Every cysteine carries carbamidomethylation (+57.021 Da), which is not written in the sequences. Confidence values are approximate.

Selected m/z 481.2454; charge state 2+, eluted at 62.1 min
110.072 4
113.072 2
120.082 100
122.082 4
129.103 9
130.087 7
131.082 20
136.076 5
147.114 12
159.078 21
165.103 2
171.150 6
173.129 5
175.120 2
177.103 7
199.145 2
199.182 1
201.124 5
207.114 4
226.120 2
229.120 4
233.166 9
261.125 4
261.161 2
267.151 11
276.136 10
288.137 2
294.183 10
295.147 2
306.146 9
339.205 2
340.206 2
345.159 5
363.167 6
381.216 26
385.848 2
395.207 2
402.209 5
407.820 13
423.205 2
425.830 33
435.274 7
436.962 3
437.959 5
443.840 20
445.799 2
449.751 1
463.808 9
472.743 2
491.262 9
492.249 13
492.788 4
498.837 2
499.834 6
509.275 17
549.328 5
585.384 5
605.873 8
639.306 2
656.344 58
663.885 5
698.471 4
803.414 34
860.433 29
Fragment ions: imm. F = 120.082, y1-H2O = 129.103, y1-NH3 = 130.087, a2 = 131.082, y1 = 147.114, b2 = 159.078, FF-CO internal = 267.151, FQ internal = 276.136, b3-H2O = 288.137, y2 = 294.183, FF internal = 295.147, b3 = 306.146, FQS-H2O internal = 345.159, FQS internal = 363.167, y3 = 381.216, y6++ = 402.209, FFQ internal = 423.205, y4-H2O = 491.262, y4-NH3 = 492.249, y4 = 509.275, y5 = 656.344, y6 = 803.414, y7 = 860.433
Plausible peptides:
- TGFFQSFK, 99%
Mods: none
Formula: C47H64N10O12
Calculated mass: 960.4705 Da
Mass error: +6.0 ppm
Protein match: Solute carrier organic anion transporter family member 1B1 (SLCO1B1, Q9Y6L6)
Position in protein: 323-330
Taxon: Homo sapiens

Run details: Species sampled: Homo sapiens. The method of fragmentation was HCD.